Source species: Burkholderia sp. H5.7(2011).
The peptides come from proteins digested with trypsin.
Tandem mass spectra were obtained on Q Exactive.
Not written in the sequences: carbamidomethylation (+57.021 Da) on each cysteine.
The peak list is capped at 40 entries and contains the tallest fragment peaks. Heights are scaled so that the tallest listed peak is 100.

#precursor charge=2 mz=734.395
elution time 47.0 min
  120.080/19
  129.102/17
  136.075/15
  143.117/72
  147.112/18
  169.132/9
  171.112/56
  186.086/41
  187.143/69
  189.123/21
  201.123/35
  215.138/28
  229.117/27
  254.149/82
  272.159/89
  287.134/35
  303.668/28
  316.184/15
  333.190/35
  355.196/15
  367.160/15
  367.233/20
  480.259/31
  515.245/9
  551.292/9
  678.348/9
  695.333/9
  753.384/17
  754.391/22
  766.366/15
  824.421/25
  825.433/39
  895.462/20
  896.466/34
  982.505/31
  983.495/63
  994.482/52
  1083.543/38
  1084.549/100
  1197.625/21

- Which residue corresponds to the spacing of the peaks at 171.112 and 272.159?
  The match is threonine (T): gap 101.047, residue mass 101.048.

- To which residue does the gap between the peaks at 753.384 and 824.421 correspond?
  Gap of 71.037 observed, consistent with residue mass 71.037 for alanine (A).

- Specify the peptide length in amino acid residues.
  14 residues in total.

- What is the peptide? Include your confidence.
  1. GITITSAATTAFWK, probability 99%

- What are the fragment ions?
  272.16 b3, 254.15 b3-H2O, 143.12 a2, 187.14 internal IT-CO, 171.11 b2, 1083.54 y10, 333.19 y2, 480.26 y3, 982.51 y9, 215.14 internal IT, 824.42 y7, 895.46 y8, 367.23 b4-H2O, 120.08 imm(F), 147.11 y1, 129.10 y1-H2O, 753.38 y6, 316.18 internal TIT, 551.29 y4

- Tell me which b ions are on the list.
  b2 and b3.

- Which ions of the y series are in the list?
  y1, y2, y3, y4, y6, y7, y8, y9 and y10.

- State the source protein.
  Elongation factor G (fusA, A0AAW3N1Z5, Burkholderia ubonensis), residues 60 to 73 (other genes whose proteins hold it: 1).

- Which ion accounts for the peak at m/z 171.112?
  The m/z 171.112 peak is b2, meaning the first 2 residues (GI), charge 1+.